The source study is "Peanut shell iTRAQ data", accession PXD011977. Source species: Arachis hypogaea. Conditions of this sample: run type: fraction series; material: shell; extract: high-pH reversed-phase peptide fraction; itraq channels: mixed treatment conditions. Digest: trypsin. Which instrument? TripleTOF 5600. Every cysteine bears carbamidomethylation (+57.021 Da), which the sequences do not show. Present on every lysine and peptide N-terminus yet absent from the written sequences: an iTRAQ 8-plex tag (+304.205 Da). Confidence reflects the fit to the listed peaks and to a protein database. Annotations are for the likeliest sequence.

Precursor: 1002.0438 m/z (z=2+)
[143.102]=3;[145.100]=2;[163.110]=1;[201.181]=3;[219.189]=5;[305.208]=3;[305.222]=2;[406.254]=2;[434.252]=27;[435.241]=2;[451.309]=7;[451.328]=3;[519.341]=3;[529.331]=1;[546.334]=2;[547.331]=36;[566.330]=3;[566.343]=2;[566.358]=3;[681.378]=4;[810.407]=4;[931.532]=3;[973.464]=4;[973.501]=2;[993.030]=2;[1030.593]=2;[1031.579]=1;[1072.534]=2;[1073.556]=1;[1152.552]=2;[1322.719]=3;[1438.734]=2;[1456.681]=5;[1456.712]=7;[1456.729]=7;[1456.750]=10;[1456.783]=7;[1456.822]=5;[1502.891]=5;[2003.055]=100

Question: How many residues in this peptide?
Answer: A total of 12 residues.

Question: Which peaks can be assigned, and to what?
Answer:
ion	m/z
y1 +K	451.309
y2 +D	566.343
y3 +D	681.378
y4 +E	810.407
y5 +Y	973.464
y6 +V	1072.534
y10	1456.750
b1 +E	434.252
b2 +I	547.331
b6	931.532
b7 +V	1030.593
b9 +YE	1322.719
y10-18	1438.734
b2-18	529.331
a1	406.254
a2	519.341
precursor-18^2	993.030
precursor	2003.055
tag ion	305.208

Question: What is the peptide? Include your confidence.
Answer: EIPSTVVYEDDK, 99%